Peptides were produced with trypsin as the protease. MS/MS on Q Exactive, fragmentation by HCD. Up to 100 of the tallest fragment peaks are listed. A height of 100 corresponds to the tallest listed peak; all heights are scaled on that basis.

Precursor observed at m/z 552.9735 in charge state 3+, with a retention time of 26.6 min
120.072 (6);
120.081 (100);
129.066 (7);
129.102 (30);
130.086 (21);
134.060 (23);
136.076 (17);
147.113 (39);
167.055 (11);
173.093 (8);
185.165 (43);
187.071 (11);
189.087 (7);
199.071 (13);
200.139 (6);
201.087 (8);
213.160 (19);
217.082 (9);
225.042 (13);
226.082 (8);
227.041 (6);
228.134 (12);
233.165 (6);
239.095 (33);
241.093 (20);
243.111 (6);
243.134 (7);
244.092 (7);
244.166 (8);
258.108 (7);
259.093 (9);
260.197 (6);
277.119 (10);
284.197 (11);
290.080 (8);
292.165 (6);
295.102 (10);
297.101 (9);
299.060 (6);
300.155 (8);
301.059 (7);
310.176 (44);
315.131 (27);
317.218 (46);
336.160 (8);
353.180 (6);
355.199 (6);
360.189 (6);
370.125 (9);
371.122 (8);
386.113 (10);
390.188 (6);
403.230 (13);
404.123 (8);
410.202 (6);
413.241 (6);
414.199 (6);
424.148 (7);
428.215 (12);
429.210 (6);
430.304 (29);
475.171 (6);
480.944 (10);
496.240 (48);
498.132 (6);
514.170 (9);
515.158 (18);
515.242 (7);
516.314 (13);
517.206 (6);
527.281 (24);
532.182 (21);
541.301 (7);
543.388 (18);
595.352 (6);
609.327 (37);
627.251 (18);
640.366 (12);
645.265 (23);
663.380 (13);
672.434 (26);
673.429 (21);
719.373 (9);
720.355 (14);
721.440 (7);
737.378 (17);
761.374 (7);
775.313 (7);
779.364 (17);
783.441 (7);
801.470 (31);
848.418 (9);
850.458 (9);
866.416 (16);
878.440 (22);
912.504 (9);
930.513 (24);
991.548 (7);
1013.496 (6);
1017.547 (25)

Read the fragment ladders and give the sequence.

For the precursor at m/z 552.9735 in charge state 3+, the neutral mass is 1655.899 Da.

y series | from C-terminus | start H2O + H+ (19.018):
y1 147.113: +128.095 = K
y2 260.197: +113.084 = L/I
y3 317.218: +57.021 = G
y4 430.304: +113.086 = L/I
y5 543.388: +113.084 = L/I
y6 672.434: +129.046 = E
y7 801.470: +129.036 = E
y8 930.513: +129.043 = E
y9 1017.547: +87.034 = S
Delta (MH+ - last y): 639.36 = a stretch that the mass alone does not identify

The b ladder begins at 1.007 (a proton) and is read from the N-terminus:
b2 213.160: +212.153 = possibly L/I + V (order not shown)
b3 284.197: +71.037 = A
b4 413.241: +129.044 = E
b5 527.281: +114.040 = N
b6 640.366: +113.085 = L/I

Putting the steps together: (212.153 Da)AENLSEEELLGLK. This is not a full sequence. L is written for L/I.

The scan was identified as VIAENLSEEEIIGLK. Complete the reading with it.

VI weighs 212.152, for the gap of 212.153.
Its calculated mass is 1655.898 Da, and the precursor gives 1655.899.

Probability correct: 99%
Ion assignments:
y1-H2O 129.102
y1-NH3 130.086
y1 147.113
a2 185.165
b2 213.160
y2 260.197
b3 284.197
int. AEN 315.131
y3 317.218
b4 413.241
int. IAEN 428.215
y4 430.304
b5 527.281
y5 543.388
b6 640.366
y6 672.434
y7 801.470
y8-H2O 912.504
y8 930.513
y9 1017.547